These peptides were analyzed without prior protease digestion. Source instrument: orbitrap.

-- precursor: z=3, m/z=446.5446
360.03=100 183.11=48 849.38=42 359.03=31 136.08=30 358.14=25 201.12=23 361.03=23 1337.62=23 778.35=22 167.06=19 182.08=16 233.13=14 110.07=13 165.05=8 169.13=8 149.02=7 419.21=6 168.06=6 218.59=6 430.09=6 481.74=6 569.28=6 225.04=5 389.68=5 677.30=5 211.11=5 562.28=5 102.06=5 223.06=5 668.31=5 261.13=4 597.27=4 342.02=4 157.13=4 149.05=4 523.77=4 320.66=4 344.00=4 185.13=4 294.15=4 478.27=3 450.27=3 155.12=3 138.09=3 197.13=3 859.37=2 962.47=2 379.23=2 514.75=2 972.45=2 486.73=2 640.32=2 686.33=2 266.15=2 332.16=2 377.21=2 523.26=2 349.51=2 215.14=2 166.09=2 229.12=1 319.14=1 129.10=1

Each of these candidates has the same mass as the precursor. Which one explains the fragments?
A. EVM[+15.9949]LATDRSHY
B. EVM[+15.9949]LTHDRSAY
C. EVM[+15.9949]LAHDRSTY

A, peptide EVM[+15.9949]LATDRSHY. Totals of matched b and y ions: 10 for A, 5 for B and 7 for C.

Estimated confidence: almost certain
Labelled peaks: 182.08 [y(1)]; 319.14 [y(2)]; 562.28 [y(4)]; 677.30 [y(5)]; 778.35 [y(6)]; 389.68 [y(6)++]; 849.38 [y(7)]; 962.47 [y(8)]; 481.74 [y(8)++]; 229.12 [b(2)]; 211.11 [b(2)-H2O]; 358.14 [b(3)-H2O]; 102.06 [a(1)]; 201.12 [a(2)]; 1337.62 [precursor]; 332.16 [internal M[+15.9949]LA]; 110.07 [Imm-H]; 136.08 [Imm-Y]